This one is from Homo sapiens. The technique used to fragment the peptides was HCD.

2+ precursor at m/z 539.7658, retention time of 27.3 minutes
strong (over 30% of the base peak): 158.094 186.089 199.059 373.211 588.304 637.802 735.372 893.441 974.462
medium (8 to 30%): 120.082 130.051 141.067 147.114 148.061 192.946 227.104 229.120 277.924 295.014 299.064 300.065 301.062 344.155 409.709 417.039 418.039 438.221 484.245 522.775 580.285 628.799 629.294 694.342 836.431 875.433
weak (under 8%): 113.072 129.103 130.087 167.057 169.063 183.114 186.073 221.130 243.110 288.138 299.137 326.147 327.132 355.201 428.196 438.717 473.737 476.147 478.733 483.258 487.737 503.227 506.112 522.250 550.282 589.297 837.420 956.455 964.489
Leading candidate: NAGTFSQPEK
Reliability: very high, 99%
Modified residues: none; Elemental formula: C46H71N13O17; Monoisotopic mass: 1077.5091 Da; Precursor error: +7.4 ppm; From protein: Mitotic checkpoint protein BUB3 (BUB3, O43684); Position in protein: 130-139
Peaks accounted for:
147.114 y1+
373.211 y3+
588.304 y5+
735.372 y6+
893.441 y8+
186.089 b2+
243.110 b3+
344.155 b4+
129.103 y1-H2O+
130.087 y1-NH3+
355.201 y3-H2O+
483.258 y4-H2O+
484.245 y4-NH3+
409.709 y7-H2O++
875.433 y8-H2O+
438.221 y8-H2O++
473.737 y9-H2O++
169.063 b2-NH3+
326.147 b4-H2O+
327.132 b4-NH3+
158.094 a2+
227.104 internal-PE
120.082 imm. F